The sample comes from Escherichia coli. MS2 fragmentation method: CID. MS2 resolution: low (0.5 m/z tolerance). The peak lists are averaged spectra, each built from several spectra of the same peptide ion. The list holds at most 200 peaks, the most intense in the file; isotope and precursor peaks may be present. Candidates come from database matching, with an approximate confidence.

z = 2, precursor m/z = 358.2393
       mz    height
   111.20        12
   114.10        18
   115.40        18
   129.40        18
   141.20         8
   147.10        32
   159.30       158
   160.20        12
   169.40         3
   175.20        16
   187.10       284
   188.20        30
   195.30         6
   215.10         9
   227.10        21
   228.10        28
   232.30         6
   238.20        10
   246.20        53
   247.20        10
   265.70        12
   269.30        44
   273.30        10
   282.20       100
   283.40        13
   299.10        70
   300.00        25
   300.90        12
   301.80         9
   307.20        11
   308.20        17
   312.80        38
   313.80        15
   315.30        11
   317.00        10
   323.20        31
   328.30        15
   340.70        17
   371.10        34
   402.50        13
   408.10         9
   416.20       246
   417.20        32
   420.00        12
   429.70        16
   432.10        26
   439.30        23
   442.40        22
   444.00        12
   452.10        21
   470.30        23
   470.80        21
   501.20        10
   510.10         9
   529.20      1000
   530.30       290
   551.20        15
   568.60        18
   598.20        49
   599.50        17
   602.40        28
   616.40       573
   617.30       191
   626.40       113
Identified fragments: y5 529.20, y6 616.40, y5 13C 530.30, b2 187.10, y4 416.20, y6 13C 617.30, b3-18 282.20, y2 246.20, b4 371.10, y4 13C 417.20, y1 147.10, y2-18 228.10, b5 470.30
Peptide matches:
1. VSLAVVK 99%
Mods: none | Protein's organism: Escherichia coli